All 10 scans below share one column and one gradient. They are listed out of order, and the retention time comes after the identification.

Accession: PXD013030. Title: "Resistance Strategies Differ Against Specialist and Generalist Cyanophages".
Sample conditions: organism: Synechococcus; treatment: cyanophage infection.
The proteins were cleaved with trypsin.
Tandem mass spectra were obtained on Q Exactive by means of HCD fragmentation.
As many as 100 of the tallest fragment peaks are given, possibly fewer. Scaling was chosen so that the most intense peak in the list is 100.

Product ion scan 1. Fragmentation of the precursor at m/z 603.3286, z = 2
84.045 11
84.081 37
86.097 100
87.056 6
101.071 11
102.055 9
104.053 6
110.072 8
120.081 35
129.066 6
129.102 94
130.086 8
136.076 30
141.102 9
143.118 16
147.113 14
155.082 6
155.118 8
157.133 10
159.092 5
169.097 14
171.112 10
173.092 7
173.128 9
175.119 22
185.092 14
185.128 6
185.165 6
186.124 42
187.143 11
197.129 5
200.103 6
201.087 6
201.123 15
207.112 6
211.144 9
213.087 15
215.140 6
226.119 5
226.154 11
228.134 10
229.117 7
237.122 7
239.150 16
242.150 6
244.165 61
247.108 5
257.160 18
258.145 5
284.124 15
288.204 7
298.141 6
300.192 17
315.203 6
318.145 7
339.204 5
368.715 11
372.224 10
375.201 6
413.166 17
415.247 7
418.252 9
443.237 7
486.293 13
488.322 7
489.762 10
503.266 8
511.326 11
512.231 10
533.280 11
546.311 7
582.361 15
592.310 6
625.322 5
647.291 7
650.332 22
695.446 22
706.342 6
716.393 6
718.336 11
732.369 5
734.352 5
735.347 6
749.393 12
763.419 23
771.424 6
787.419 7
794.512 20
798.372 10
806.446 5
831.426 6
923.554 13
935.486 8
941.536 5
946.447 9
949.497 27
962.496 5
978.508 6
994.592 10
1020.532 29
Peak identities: 147.113 [y1 +K] | 244.165 [y2 +P] | 315.203 [y3 +A] | 372.224 [y4 +G] | 503.266 [y5 +M] | 650.332 [y6 +F] | 763.419 [y7 +L] | 949.497 [y8 +W] | 1020.532 [y9 +A] | 186.124 [b2 +GK] | 257.160 [b3 +A] | 443.237 [b4 +W] | 962.496 [b9] | 129.102 [y1-18] | 130.086 [y1-17] | 226.154 [y2-18] | 169.097 [b2-17] | 239.150 [b3-18] | 415.247 [a4] | 226.119 [int. GAP] | 84.081 [K-17 immonium] | 86.097 [L/I immonium] | 104.053 [M immonium] | 120.081 [F immonium] | 159.092 [W immonium]
Top candidate: GKAWLFMGAPK, 99%
Eluted at 143.2 min

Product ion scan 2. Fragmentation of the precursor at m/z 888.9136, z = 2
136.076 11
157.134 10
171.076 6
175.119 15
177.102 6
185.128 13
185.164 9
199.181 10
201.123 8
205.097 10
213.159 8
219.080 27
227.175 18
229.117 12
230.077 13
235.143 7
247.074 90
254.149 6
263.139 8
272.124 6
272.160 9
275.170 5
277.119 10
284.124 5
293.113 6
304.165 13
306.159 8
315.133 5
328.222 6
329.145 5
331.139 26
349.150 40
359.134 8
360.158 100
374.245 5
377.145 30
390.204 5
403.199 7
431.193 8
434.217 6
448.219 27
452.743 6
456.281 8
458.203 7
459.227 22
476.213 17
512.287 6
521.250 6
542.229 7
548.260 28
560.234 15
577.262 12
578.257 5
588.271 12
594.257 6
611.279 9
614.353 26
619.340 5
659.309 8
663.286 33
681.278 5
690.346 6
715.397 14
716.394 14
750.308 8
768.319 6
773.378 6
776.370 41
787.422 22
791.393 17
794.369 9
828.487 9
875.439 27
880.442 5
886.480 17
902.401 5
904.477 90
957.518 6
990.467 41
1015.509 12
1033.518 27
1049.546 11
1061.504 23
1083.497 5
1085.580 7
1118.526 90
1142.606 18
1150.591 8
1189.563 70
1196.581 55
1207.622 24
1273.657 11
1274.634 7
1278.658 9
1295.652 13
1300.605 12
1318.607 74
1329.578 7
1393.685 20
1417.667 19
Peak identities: 175.119 [y1 +R] | 306.159 [y2 +M] | 434.217 [y3 +Q] | 548.260 [y4 +N] | 663.286 [y5 +D] | 776.370 [y6 +L] | 875.439 [y7 +V] | 990.467 [y8 +D] | 1061.504 [y9 +A] | 1118.526 [y10 +G] | 1189.563 [y11 +A] | 1318.607 [y12 +E] | 1417.667 [y13 +V] | 247.074 [b2 +DM] | 360.158 [b3 +L] | 459.227 [b4 +V] | 588.271 [b5 +E] | 659.309 [b6 +A] | 1300.605 [y12-18] | 219.080 [a2] | 185.164 [int. LV-28] | 201.123 [int. VE-28] | 213.159 [int. LV] | 229.117 [int. VE] | 230.077 [int. DN] | 329.145 [int. EAGA]
Top candidate: DMLVEAGADVLDNQMR, 99%
Another precursor seems to contribute: ALSIDAGTYVAGFSHLR, 2+, precursor 889.46. Ions: 185.128 [b2] | 272.160 [b3] | 787.422 [y7] | 1049.546 [y9] | 1207.622 [y11] | 1278.658 [y12] | 1393.685 [y13]
Eluted at 188.1 min

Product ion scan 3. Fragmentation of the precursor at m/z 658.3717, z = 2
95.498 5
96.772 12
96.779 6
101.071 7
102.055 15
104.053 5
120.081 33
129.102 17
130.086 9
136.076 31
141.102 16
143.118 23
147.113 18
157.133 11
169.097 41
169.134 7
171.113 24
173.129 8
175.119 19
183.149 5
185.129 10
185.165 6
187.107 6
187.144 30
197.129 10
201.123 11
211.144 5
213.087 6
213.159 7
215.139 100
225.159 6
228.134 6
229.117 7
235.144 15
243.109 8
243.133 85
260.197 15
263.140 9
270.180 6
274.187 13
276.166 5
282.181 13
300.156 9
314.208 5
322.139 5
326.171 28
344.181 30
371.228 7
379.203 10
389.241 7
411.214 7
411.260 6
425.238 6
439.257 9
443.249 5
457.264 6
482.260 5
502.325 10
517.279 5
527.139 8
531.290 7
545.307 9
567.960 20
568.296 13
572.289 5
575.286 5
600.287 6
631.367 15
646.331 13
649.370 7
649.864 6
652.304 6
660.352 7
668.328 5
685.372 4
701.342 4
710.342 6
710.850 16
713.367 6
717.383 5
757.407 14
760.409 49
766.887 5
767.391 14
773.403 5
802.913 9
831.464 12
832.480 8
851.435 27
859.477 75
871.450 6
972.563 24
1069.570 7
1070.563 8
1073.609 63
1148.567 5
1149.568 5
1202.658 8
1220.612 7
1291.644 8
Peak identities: 147.113 [y1 +K] | 260.197 [y2 +L] | 389.241 [y3 +E] | 502.325 [y4 +L] | 631.367 [y5 +E] | 760.409 [y6 +E] | 859.477 [y7 +V] | 972.563 [y8 +L] | 1073.609 [y9 +T] | 1202.658 [y10 +E] | 243.133 [b2 +LE] | 344.181 [b3 +T] | 457.264 [b4 +L] | 685.372 [b6 +VE] | 129.102 [y1-18] | 130.086 [y1-17] | 371.228 [y3-18] | 326.171 [b3-18] | 439.257 [b4-18] | 215.139 [a2] | 649.370 [parent-18^2] | 649.864 [parent-17^2] | 185.165 [int. LV-28] | 201.123 [int. VE-28] | 213.159 [int. LV] | 229.117 [int. VE] | 314.208 [int. TLV] | 443.249 [int. ETLV] | 102.055 [E immonium]
Top candidate: LETLVEELELK, 99%
Eluted at 188.9 min

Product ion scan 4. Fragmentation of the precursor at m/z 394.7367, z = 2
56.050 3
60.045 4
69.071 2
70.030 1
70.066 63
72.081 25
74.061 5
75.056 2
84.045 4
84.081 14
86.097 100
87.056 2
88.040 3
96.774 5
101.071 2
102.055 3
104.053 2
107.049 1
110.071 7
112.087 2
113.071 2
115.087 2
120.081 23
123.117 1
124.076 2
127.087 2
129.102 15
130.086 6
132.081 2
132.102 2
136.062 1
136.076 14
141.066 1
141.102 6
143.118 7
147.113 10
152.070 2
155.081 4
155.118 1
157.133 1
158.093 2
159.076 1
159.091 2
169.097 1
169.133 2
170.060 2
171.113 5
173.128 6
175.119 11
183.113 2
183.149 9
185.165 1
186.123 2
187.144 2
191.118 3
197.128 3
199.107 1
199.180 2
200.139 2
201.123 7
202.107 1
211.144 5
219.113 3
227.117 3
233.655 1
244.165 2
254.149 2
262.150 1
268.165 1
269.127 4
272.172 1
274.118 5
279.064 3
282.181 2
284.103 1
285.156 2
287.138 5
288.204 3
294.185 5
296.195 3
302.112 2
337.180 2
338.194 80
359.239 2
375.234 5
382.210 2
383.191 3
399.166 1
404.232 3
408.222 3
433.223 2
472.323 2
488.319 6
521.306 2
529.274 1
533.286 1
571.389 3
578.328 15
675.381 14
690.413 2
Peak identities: 147.113 [y1 +K] | 408.222 [y3 +NF] | 521.306 [y4 +L] | 578.328 [y5 +G] | 675.381 [y6 +P] | 338.194 [y6^2] | 211.144 [b2 +LP] | 268.165 [b3 +G] | 129.102 [y1-18] | 130.086 [y1-17] | 183.149 [a2] | 127.087 [int. PG-28] | 143.118 [int. GL-28] | 155.081 [int. PG] | 171.113 [int. GL] | 285.156 [int. GLN] | 382.210 [int. PGLN] | 529.274 [int. PGLNF] | 70.066 [P immonium] | 84.081 [K-17 immonium] | 86.097 [L/I immonium] | 87.056 [N immonium] | 120.081 [F immonium]
Top candidate: LPGLNFK, 99%
Eluted at 134.2 min

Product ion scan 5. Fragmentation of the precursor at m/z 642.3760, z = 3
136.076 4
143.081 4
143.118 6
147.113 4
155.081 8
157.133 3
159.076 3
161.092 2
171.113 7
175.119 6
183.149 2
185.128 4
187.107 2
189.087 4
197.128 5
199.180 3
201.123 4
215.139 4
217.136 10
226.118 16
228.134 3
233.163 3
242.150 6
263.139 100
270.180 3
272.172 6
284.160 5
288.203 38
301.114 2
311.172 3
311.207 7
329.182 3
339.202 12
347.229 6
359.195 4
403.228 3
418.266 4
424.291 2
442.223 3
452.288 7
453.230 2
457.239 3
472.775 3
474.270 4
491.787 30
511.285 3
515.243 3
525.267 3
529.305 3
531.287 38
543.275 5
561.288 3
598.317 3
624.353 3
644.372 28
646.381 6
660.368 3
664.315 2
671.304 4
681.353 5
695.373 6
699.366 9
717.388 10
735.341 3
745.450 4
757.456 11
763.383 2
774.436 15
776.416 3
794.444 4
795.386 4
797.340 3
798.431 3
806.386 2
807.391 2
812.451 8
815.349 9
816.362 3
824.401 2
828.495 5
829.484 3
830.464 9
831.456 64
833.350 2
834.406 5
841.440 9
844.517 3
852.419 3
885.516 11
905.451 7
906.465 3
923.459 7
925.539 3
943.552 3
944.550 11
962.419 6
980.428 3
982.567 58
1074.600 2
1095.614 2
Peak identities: 175.119 [y1 +R] | 288.203 [y2 +I] | 403.228 [y3 +D] | 474.270 [y4 +A] | 531.287 [y5 +G] | 644.372 [y6 +I] | 757.456 [y7 +L] | 828.495 [y8 +A] | 885.516 [y9 +G] | 982.567 [y10 +P] | 491.787 [y10^2] | 189.087 [b2 +TS] | 561.288 [b6] | 830.464 [b9 +VGL] | 943.552 [b10 +L] | 457.239 [y4-17] | 284.160 [b3-18] | 543.275 [b6-18] | 699.366 [b8-18] | 812.451 [b9-18] | 925.539 [b10-18] | 161.092 [a2] | 226.118 [int. PGA] | 228.134 [int. AVG] | 270.180 [int. VGL] | 339.202 [int. LPGA] | 359.195 [int. TSAV] | 452.288 [int. PGALI]
Top candidate: TSITSAVGLLPGALIGADIR, 99%
Another precursor seems to contribute: AAVSADSSGSFIGGGELASLK, 3+, precursor 641.99. Ions: 143.081 [b2] | 147.113 [y1] | 242.150 [b3] | 329.182 [b4] | 347.229 [y3] | 418.266 [y4] | 515.243 [b6] | 774.436 [y8] | 831.456 [y9] | 980.428 [b11]
Eluted at 223.8 min

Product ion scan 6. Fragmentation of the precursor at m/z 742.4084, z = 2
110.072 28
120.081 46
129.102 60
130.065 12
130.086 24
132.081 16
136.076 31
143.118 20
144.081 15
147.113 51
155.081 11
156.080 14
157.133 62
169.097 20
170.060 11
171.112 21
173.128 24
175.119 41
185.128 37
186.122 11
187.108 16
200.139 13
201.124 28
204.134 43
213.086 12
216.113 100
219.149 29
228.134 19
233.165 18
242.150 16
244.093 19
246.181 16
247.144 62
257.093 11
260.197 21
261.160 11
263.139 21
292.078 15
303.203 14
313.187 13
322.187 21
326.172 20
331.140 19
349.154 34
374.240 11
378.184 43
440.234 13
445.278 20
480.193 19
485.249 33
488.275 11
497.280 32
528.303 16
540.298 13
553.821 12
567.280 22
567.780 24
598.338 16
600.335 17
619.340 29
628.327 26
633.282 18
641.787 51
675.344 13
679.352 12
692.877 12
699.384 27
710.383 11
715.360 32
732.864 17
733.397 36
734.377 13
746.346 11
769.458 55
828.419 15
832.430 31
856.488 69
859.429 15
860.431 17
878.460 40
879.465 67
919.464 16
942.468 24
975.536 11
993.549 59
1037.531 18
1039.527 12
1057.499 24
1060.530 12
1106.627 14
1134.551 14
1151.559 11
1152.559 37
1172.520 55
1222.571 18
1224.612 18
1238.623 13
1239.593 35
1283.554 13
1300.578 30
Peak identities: 147.113 [y1 +K] | 260.197 [y2 +I] | 374.240 [y3 +N] | 445.278 [y4 +A] | 769.458 [y7 +PQV] | 856.488 [y8 +S] | 993.549 [y9 +H] | 497.280 [y9^2] | 1106.627 [y10 +L] | 553.821 [y10^2] | 619.340 [y11^2 +M] | 692.877 [y12^2 +F] | 247.144 [b2 +VF] | 378.184 [b3 +M] | 628.327 [b5 +LH] | 715.360 [b6 +S] | 1039.527 [b9 +PQV] | 1224.612 [b11 +AN] | 129.102 [y1-18] | 130.086 [y1-17] | 975.536 [y9-18] | 488.275 [y9-18^2] | 219.149 [a2] | 600.335 [a5] | 733.397 [parent-18^2] | 110.072 [H immonium] | 120.081 [F immonium]
Top candidate: VFMLHSPQVANIK, 99%
Eluted at 137.0 min

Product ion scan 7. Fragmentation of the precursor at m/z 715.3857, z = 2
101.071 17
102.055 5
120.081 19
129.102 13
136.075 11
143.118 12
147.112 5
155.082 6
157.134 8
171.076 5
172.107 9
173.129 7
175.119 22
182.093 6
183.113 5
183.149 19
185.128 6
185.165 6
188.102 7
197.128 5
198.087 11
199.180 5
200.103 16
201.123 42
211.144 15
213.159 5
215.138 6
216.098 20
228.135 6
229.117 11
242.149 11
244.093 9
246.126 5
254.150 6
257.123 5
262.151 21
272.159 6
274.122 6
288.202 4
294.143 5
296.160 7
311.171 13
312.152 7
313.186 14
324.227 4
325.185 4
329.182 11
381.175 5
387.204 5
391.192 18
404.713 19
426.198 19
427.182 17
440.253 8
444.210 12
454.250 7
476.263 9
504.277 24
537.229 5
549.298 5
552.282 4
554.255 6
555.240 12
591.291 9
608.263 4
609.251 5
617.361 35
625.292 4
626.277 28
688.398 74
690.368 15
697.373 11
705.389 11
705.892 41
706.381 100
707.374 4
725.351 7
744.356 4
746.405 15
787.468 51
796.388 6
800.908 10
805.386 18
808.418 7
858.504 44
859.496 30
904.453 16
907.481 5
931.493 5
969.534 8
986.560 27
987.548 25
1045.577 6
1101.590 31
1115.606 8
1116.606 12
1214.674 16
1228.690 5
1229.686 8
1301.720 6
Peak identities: 175.119 [y1 +R] | 262.151 [y2 +S] | 391.192 [y3 +E] | 504.277 [y4 +L] | 617.361 [y5 +L] | 688.398 [y6 +A] | 787.468 [y7 +V] | 858.504 [y8 +A] | 986.560 [y9 +Q] | 1101.590 [y10 +D] | 1214.674 [y11 +L] | 216.098 [b2 +QS] | 329.182 [b3 +L] | 444.210 [b4 +D] | 969.534 [y9-17] | 198.087 [b2-18] | 311.171 [b3-18] | 312.152 [b3-17] | 426.198 [b4-18] | 427.182 [b4-17] | 554.255 [b5-18] | 555.240 [b5-17] | 625.292 [b6-18] | 626.277 [b6-17] | 725.351 [b7-17] | 796.388 [b8-17] | 101.071 [a1] | 188.102 [a2] | 706.381 [parent-18^2] | 157.134 [int. AL-28] | 172.107 [int. QA-28] | 173.129 [int. SL-28] | 183.113 [int. SL-18] | 185.128 [int. AL] | 200.103 [int. QA] | 201.123 [int. SL] | 229.117 [int. LD] | 242.149 [int. AVA] | 244.093 [int. DQ] | 102.055 [E immonium]
Top candidate: QSLDQAVALLESR, 99%
Eluted at 186.1 min

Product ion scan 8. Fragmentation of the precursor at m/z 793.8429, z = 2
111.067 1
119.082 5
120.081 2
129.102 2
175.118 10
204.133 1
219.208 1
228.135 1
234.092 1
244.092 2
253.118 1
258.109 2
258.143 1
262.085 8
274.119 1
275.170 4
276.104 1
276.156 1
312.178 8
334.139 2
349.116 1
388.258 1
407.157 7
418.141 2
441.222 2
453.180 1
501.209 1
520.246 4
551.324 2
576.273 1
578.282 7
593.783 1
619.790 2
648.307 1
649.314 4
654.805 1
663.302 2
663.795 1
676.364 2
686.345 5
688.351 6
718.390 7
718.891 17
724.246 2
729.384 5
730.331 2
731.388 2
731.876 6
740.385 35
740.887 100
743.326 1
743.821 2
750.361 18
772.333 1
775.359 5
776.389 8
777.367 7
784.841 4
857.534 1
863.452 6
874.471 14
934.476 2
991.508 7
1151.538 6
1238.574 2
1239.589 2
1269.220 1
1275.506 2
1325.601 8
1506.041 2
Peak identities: 175.118 [y1 +R] | 312.178 [y2 +H] | 441.222 [y3 +E] | 578.282 [y4 +H] | 649.314 [y5 +A] | 750.361 [y6 +T] | 863.452 [y7 +I] | 934.476 [y8 +A] | 991.508 [y9 +G] | 1151.538 [y10 +C(+57.02)] | 576.273 [y10^2] | 1238.574 [y11 +S] | 619.790 [y11^2] | 1325.601 [y12 +S] | 663.302 [y12^2] | 743.326 [y13^2 +C(+57.02)] | 262.085 [b2 +TC(+57.02)] | 349.116 [b3 +S] | 724.246 [b7] | 1275.506 [b12] | 418.141 [b4-18] | 234.092 [a2] | 784.841 [parent-18^2] | 743.821 [y13^2 isotope]
Top candidate: TC(+57.02)SSC(+57.02)GAITAHEHR, 99%
Eluted at 51.2 min

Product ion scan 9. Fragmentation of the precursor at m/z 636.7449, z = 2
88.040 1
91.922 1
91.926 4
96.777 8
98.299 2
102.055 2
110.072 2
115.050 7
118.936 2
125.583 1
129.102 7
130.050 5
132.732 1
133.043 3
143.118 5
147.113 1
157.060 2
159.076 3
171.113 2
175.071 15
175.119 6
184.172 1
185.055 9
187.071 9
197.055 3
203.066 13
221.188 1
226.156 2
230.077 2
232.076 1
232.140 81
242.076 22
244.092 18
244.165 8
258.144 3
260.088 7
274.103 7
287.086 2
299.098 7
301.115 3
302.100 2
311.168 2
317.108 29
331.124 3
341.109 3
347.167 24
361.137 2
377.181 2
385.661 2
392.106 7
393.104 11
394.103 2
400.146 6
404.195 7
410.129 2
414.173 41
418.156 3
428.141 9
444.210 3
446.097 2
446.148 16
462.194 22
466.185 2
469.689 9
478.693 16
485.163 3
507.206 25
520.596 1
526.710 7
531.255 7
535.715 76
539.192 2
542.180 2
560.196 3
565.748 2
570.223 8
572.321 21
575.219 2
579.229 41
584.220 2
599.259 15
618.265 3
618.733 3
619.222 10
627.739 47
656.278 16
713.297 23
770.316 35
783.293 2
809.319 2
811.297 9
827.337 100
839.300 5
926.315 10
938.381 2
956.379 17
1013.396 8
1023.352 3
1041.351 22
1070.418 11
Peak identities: 175.119 [y1 +R] | 232.140 [y2 +G] | 347.167 [y3 +D] | 462.194 [y4 +D] | 599.259 [y5 +H] | 656.278 [y6 +G] | 713.297 [y7 +G] | 770.316 [y8 +G] | 385.661 [y8^2] | 827.337 [y9 +G] | 414.173 [y9^2] | 956.379 [y10 +E] | 478.693 [y10^2] | 1013.396 [y11 +G] | 507.206 [y11^2] | 1070.418 [y12 +G] | 535.715 [y12^2] | 579.229 [y13^2 +S] | 203.066 [b2 +DS] | 260.088 [b3 +G] | 317.108 [b4 +G] | 446.148 [b5 +E] | 560.196 [b7 +GG] | 811.297 [b10 +GGH] | 926.315 [b11 +D] | 1041.351 [b12 +D] | 809.319 [y9-18] | 469.689 [y10-18^2] | 526.710 [y12-18^2] | 570.223 [y13-18^2] | 185.055 [b2-18] | 242.076 [b3-18] | 299.098 [b4-18] | 428.141 [b5-18] | 485.163 [b6-18] | 542.180 [b7-18] | 88.040 [a1] | 175.071 [a2] | 418.156 [a5] | 627.739 [parent-18^2] | 115.050 [int. GG] | 159.076 [int. GE-28] | 187.071 [int. GE] | 244.092 [int. GGE] | 301.115 [int. GGEG] | 331.124 [int. SGGE] | 102.055 [E immonium] | 110.072 [H immonium]
Top candidate: DSGGEGGGGHDDGR, 99%
Eluted at 38.0 min

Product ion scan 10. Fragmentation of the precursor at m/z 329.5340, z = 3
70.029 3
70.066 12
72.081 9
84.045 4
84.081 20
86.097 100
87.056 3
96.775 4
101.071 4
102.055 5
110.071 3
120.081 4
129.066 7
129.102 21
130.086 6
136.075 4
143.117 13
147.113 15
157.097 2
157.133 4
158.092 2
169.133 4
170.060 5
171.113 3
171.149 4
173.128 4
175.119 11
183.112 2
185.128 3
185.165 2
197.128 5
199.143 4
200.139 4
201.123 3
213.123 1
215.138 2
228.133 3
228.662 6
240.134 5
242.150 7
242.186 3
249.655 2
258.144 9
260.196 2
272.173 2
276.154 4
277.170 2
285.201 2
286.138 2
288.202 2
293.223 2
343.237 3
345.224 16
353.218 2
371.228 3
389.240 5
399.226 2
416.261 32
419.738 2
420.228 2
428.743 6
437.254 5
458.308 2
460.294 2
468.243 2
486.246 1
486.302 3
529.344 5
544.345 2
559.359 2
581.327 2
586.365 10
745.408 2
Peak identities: 147.113 [y1 +K] | 260.196 [y2 +I] | 745.408 [y7] | 242.186 [b2 +KL] | 371.228 [b3 +E] | 129.102 [y1-18] | 130.086 [y1-17] | 353.218 [b3-18] | 468.243 [b5-17] | 343.237 [a3] | 84.045 [E-18 immonium] | 84.081 [K-17 immonium] | 86.097 [L/I immonium] | 102.055 [E immonium]
Top candidate: KLEGGEIIK, 98%
Eluted at 79.1 min